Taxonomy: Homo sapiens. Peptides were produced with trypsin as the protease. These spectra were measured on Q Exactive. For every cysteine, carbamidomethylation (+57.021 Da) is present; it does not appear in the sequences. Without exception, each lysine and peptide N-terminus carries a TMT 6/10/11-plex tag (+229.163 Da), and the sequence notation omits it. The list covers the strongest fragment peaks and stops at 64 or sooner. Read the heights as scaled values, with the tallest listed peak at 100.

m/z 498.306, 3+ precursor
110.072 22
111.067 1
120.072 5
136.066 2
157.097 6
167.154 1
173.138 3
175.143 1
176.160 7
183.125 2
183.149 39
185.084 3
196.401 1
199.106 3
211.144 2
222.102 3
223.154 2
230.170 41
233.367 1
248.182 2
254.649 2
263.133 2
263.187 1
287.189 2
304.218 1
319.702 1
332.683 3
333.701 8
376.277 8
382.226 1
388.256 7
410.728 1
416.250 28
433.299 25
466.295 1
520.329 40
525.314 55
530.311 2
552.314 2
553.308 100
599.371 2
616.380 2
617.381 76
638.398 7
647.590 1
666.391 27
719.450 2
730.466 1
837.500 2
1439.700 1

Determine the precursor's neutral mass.
1491.896 Da, i.e. (m/z − 1.00728) × 3.

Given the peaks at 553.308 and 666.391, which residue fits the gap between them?
Taking the difference yields 113.083, in agreement with leucine or isoleucine (L/I), residue mass 113.084.

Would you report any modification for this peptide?
The answer is no.

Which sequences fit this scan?
WHIPIPSGK
Confidence: 0.99
Not ruled out: none in contention

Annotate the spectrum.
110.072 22 imm(H)
111.067 1 unknown
120.072 5 unknown
136.066 2 unknown
157.097 6 unknown
167.154 1 unknown
173.138 3 unknown
175.143 1 unknown
176.160 7 unknown
183.125 2 unknown
183.149 39 internal-IP-CO
185.084 3 unknown
196.401 1 unknown
199.106 3 unknown
211.144 2 internal-IP
222.102 3 unknown
223.154 2 unknown
230.170 41 intact tag
233.367 1 unknown
248.182 2 unknown
254.649 2 unknown
263.133 2 unknown
263.187 1 unknown
287.189 2 unknown
304.218 1 unknown
319.702 1 unknown
332.683 3 unknown
333.701 8 b3++
376.277 8 y1
382.226 1 b4++
388.256 7 a1
410.728 1 unknown
416.250 28 b1
433.299 25 y2
466.295 1 unknown
520.329 40 y3
525.314 55 a2
530.311 2 unknown
552.314 2 unknown
553.308 100 b2
599.371 2 y4-H2O
616.380 2 unknown
617.381 76 y4
638.398 7 a3
647.590 1 unknown
666.391 27 b3
719.450 2 unknown
730.466 1 y5
837.500 2 unknown
1439.700 1 unknown

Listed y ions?
y1, y2, y3, y4 and y5.

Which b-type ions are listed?
b1, b2, b3 and b4.

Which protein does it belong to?
Transmembrane protein 87A (TMEM87A, Q8NBN3), residues 42 to 50.

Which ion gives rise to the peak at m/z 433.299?
m/z 433.299 is identified as y2, representing the last 2 residues (GK), charge 1+.